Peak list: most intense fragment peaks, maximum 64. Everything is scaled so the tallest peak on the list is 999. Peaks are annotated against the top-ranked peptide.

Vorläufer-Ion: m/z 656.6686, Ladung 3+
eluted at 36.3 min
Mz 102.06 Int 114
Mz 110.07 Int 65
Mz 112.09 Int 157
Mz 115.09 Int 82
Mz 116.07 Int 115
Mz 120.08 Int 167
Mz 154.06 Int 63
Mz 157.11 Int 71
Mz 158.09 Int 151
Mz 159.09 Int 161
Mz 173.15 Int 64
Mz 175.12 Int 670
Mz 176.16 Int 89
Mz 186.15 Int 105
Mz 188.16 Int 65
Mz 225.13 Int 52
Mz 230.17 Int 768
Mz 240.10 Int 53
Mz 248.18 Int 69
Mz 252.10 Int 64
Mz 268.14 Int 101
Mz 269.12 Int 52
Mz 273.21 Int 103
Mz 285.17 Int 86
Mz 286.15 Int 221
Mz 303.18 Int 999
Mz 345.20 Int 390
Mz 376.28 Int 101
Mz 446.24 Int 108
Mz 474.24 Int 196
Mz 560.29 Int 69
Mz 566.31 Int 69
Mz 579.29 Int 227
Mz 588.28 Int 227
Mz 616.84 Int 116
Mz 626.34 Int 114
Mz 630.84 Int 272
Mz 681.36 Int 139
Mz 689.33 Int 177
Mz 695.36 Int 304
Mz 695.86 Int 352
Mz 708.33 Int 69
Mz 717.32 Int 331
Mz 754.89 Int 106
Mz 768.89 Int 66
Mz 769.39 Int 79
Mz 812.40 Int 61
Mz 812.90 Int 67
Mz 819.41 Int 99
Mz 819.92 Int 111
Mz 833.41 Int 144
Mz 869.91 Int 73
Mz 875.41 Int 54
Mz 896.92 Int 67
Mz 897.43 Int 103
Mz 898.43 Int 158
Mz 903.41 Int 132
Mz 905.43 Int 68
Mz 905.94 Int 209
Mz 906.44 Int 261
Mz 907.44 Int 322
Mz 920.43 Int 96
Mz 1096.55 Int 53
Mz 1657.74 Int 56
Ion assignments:
| m/z | ion |
|---|---|
| 102.06 | immonium E |
| 112.09 | immonium R-NH3 |
| 120.08 | immonium F |
| 157.11 | y1-H2O |
| 158.09 | y1-NH3 |
| 159.09 | immonium W |
| 175.12 | y1 |
| 230.17 | tag ion |
| 285.17 | y2-H2O |
| 286.15 | y2-NH3 |
| 303.18 | y2 |
| 345.20 | b1 |
| 446.24 | a2 |
| 474.24 | b2 |
| 560.29 | a3 |
| 579.29 | y4 |
| 588.28 | b3 |
| 626.34 | y7^2 |
| 630.84 | b6^2 |
| 689.33 | a4 |
| 695.36 | b7^2 |
| 695.86 | b7^2 M+1 |
| 708.33 | y5 |
| 717.32 | b4 |
| 768.89 | b8^2 |
| 769.39 | b8^2 M+1 |
| 812.40 | y10^2 |
| 812.90 | y10^2 M+1 |
| 833.41 | b9^2 |
| 875.41 | a5 |
| 903.41 | b5 |
Peptide candidates:
* [TMT6plex]-DENEWK[TMT6plex]EFEQR (99%)
Formula: C81[13C]8H132N20[15N]2O28
Monoisotopic mass: 1966.9790 Da
Error: +2.5 ppm
Explained intensity: 68%
Backbone bonds with an ion: 10 of 10
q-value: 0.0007
Protein match: Protein CDV3 (Cdv3, Q4VAA2)
Location: 106-116
Species: Mus musculus
Observed mass: 1966.984 Da
Residues whose order the peaks leave open: none

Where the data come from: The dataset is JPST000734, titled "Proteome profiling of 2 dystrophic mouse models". The sample was taken from Mus musculus. Conditions of this sample: strain: C57BL/6 background; material: tibialis anterior muscle; health: mixed: healthy and Duchenne muscular dystrophy models; time: 80 weeks of age; multiplexed genotypes: wild type, mdx, mdx52 (3 mice each); fraction: IEF fraction 31. Digest: trypsin. Fragmentation was carried out by HCD, with Q Exactive as the instrument.